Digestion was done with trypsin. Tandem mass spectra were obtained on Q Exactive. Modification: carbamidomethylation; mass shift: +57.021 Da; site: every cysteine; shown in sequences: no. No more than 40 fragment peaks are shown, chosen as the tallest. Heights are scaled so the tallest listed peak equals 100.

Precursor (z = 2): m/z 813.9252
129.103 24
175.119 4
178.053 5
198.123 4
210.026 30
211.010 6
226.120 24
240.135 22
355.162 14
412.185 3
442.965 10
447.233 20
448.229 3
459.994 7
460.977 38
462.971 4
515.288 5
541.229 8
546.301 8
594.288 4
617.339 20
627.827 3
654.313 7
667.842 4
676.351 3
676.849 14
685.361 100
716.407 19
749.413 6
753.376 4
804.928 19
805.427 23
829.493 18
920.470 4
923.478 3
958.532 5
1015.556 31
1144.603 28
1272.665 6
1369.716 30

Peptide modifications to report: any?
No, nothing to report.

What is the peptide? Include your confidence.
- EKPQEGEIVAVGSGAR 0.99

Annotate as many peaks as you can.
175.119 (y1) | 447.233 (y5) | 546.301 (y6) | 617.339 (y7) | 716.407 (y8) | 829.493 (y9) | 958.532 (y10) | 1015.556 (y11) | 1144.603 (y12) | 1272.665 (y13) | 1369.716 (y14) | 685.361 (y14(2+)) | 749.413 (y15(2+)) | 627.827 (y13-18(2+)) | 676.351 (y14-18(2+)) | 676.849 (y14-17(2+)) | 240.135 (b2-18) | 594.288 (b5-18) | 804.928 (parent-18(2+)) | 198.123 (int(PQ-28)) | 226.120 (int(PQ)) | 355.162 (int(PQE)) | 412.185 (int(PQEG)) | 541.229 (int(PQEGE)) | 654.313 (int(PQEGEI)) | 805.427 (parent-18(2+) 13C)

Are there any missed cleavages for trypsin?
Zero.

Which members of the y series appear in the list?
y1, y5, y6, y7, y8, y9, y10, y11, y12, y13, y14 and y15.

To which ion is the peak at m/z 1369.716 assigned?
m/z 1369.716 represents y14, namely the last 14 residues (PQEGEIVAVGSGAR), charge 1+.